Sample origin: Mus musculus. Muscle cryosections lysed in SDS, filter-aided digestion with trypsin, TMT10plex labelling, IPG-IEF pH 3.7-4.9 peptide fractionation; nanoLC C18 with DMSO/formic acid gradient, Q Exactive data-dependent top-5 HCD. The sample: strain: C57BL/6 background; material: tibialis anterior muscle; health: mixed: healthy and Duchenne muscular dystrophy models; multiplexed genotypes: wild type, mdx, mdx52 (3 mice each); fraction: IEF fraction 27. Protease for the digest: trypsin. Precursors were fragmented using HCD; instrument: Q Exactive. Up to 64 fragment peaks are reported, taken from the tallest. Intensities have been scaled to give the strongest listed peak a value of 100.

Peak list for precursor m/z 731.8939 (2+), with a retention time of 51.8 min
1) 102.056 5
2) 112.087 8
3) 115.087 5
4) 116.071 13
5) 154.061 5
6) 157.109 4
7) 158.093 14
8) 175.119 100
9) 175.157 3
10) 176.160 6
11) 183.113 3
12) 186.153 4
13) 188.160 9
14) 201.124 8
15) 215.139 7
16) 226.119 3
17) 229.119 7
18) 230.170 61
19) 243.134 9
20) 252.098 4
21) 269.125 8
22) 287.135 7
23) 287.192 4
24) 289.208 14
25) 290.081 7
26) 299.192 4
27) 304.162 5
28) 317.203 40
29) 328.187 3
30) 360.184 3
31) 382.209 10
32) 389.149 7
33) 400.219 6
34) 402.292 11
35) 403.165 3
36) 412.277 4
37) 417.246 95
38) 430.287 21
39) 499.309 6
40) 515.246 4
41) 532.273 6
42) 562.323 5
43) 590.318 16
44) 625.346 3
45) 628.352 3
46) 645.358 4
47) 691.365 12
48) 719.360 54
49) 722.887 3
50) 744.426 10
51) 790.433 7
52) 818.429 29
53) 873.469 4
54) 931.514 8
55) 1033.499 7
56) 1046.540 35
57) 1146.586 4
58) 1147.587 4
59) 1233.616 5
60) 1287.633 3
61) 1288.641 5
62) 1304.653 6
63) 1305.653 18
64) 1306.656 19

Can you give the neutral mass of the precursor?
M = (m/z − 1.00728) × 2 = 1461.773 Da.

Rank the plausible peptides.
(tmt)-SIC(cam)EVLDLER (confidence 99%)

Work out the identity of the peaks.
ion	m/z
y1	175.119
y3	417.246
cleaved tag	230.170
b4	719.360
b1	317.203
b7	1046.540
b5	818.429
b2	430.287
b3	590.318
a1	289.208
y1-NH3	158.093
a4	691.365
a2	402.292
y6	744.426
internal-LE	243.134
internal-EV-CO	201.124
b6	931.514
immonium R-NH3	112.087
y2-NH3	287.135
internal-EV	229.119
internal-C(cam)EV	389.149
internal-LE-CO	215.139
internal-C(cam)E	290.081
a5	790.433
y8	1033.499
y3-NH3	400.219
y4	532.273
a3	562.323
y2	304.162
immonium E	102.056
y1-H2O	157.109
y9 isotope	1147.587
y5	645.358
y4-NH3	515.246
b2-H2O	412.277
y7	873.469
y9	1146.586
internal-VLD	328.187
internal-IC(cam)E	403.165
prec-H2O(2+)	722.887

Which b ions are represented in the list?
b1, b2, b3, b4, b5, b6 and b7.

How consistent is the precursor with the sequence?
Taking 731.8923 as the calculated m/z, the error equals +2.2 ppm.

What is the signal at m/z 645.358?
The m/z 645.358 peak is y5, meaning the last 5 residues (LDLER), charge 1+.